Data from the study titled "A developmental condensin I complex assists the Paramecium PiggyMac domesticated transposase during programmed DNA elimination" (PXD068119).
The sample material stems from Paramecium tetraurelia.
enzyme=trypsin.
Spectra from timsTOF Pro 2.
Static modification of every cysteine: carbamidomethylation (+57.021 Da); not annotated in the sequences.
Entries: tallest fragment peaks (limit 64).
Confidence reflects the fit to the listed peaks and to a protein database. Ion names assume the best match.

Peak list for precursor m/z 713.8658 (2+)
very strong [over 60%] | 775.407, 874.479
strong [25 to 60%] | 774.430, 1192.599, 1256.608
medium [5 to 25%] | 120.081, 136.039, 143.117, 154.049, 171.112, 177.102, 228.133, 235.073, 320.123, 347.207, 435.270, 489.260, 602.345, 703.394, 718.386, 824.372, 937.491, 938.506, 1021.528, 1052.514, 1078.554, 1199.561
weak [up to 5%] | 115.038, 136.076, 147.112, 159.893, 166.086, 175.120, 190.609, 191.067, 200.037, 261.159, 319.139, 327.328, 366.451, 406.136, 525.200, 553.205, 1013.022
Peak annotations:
m/z 147.112: y(1) +K
m/z 489.260: y(4) +DNL
m/z 602.345: y(5) +L
m/z 703.394: y(6) +T
m/z 774.430: y(7) +A
m/z 937.491: y(8) +Y
m/z 1052.514: y(9) +D
m/z 1256.608: y(11) +GF
m/z 171.112: b(2) +VA
m/z 228.133: b(3) +G
m/z 143.117: a(2)
m/z 320.123: int. GFD
m/z 120.081: imm. F
m/z 136.076: imm. Y
Proposed sequence: VAGFDYATLDNLK (prob. 99%)
PTMs: none | Elemental formula: C65H99N15O21 | Monoisotopic mass: 1425.7140 Da | Matched intensity: 38% | Backbone bonds with an ion: 9 of 12 | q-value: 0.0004 | Protein match: Schlafen AlbA-2 domain-containing protein (GSPATT00023052001, A0E3L2) | Organism: Paramecium tetraurelia | Measured neutral mass: 1425.717 Da | Stretches of unproven order: V1-A2, D10-L12
Another precursor seems to contribute: SM[+15.9949]NGFVGPADIFR/2 at m/z 713.84, with y(1) 175.120, b(2) 235.073, b(4) 406.136, y(3) 435.270, b(5) 553.205, y(6) 718.386, y(7) 775.407, y(10) 1078.554, y(11) 1192.599